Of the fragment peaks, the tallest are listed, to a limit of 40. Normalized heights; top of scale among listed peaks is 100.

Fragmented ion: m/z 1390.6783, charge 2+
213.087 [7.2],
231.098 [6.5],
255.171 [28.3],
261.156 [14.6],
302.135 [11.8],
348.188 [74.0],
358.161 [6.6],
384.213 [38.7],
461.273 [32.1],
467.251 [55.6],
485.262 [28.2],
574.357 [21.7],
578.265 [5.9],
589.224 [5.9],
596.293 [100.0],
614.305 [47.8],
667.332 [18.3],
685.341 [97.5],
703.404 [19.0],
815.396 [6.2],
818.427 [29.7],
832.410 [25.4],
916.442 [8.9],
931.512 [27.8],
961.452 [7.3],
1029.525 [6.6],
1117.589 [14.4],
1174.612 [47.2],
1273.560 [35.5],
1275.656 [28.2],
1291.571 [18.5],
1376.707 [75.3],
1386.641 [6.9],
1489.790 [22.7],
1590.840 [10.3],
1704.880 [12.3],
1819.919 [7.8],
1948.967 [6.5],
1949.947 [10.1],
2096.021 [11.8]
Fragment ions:
- 261.156: y2 +NK
- 348.188: y3 +S
- 461.273: y4 +I
- 574.357: y5 +L
- 703.404: y6 +E
- 818.427: y7 +D
- 931.512: y8 +L
- 1117.589: y9 +W
- 1174.612: y10 +G
- 1275.656: y11 +T
- 1376.707: y12 +T
- 1489.790: y13 +I
- 1590.840: y14 +T
- 1704.880: y15 +N
- 1819.919: y16 +D
- 1948.967: y17 +E
- 2096.021: y18 +F
- 255.171: b2 +(+27.99)-LL
- 384.213: b3 +E
- 485.262: b4 +T
- 614.305: b5 +E
- 685.341: b6 +A
- 832.410: b7 +F
- 961.452: b8 +E
- 1291.571: b11 +DNT
- 467.251: b4-18
- 596.293: b5-18
- 667.332: b6-18
- 1273.560: b11-18
- 1386.641: b12-18
- 213.087: internal ET-18
- 231.098: internal ET
- 302.135: internal TEA
- 358.161: internal LDE
Assignment: (+27.99)-LLETEAFEDNTITTGWLDELISNK [90%]
PTMs: formylation on the N-terminus; Monoisotopic mass: 2779.3440 Da; Matched intensity: 96%; Bond coverage: 21 of 23; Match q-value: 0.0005; Protein's organism: Sordaria macrospora; Precursor neutral mass: 2779.342 Da

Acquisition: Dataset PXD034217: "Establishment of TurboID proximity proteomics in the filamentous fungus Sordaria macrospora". The sample derives from Sordaria macrospora. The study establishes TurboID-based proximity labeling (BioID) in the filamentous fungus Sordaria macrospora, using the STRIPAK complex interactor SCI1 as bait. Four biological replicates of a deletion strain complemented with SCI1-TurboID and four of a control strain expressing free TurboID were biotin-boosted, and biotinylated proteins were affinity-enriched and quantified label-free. Experimental condition: material: mycelium; medium: Sordaria Westergaard's medium with 50 nM biotin and 40 mg/L arginine; time: 4 days growth; treatment: biotin boost 10 µM, 30 min; extract: biotin affinity purification (Strep-Tactin). The digest was prepared with trypsin. Recorded on Q Exactive HF. Multiply charged fragments may be listed at their singly charged m/z, since the data were charge-deconvoluted.